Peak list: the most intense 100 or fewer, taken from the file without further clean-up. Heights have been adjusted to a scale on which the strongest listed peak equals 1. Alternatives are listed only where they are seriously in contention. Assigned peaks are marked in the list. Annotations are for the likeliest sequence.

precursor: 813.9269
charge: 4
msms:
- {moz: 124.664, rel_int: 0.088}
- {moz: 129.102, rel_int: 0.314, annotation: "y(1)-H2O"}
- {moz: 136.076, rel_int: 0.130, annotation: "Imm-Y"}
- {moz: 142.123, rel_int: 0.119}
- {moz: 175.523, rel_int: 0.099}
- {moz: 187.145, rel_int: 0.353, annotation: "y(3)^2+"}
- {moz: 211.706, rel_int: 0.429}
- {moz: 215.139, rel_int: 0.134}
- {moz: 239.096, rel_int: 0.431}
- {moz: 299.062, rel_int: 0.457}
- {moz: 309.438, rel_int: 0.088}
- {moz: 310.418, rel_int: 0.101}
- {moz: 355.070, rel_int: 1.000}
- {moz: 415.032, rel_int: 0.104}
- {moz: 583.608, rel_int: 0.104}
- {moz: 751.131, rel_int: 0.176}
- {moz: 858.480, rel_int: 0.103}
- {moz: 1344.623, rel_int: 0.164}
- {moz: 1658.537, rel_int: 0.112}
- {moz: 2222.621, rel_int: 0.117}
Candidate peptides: {"KGGGEIVNLLGNGSAYYAPAASLTEM[Oxidation]VEAILK": "60%", "other": "40%"}

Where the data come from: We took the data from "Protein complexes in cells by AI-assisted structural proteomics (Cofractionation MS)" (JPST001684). Taxonomy: Bacillus subtilis subsp. subtilis str. 168. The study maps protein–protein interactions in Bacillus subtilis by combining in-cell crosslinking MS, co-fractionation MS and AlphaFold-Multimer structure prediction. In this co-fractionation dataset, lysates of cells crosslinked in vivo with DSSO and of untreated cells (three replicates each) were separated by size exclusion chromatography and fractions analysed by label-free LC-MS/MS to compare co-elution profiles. Recorded for this sample: strain: 168. Digested with trypsin. Instrument of acquisition: Q Exactive.